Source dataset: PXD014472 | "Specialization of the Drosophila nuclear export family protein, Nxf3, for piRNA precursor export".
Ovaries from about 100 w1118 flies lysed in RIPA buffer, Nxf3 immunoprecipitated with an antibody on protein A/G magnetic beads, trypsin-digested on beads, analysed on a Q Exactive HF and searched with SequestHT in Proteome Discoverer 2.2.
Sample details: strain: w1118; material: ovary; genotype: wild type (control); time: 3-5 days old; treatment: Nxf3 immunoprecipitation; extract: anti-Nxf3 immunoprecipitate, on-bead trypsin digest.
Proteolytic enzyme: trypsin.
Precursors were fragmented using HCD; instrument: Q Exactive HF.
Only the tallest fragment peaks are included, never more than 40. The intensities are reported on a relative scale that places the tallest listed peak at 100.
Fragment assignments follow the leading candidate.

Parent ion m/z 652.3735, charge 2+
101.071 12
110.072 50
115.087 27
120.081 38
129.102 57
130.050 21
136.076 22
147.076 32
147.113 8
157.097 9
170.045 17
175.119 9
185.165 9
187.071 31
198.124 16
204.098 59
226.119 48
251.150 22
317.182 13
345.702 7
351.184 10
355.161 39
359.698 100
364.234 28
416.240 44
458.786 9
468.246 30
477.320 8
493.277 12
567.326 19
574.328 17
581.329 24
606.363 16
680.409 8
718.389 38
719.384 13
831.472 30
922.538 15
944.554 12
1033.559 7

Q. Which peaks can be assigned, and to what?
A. y(1) at 147.076 | y(2) at 204.098 | y(3) at 317.182 | y(5) at 567.326 | y(6) at 680.409 | y(8) at 922.538 | y(10)^2 at 574.328 | b(2) at 157.097 | y(1)-NH3 at 130.050 | y(2)-NH3 at 187.071 | y(9)-NH3 at 1033.559 | a(2) at 129.102 | int PQE at 355.161 | int IIH at 364.234 | int PQEI at 468.246 | int IIHL at 477.320 | int EIIH at 493.277 | int PQEII at 581.329 | int PQEIIH at 718.389 | imm. Q at 101.071 | imm. H at 110.072

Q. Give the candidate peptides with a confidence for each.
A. GVPQEIIHLIGQ 0.99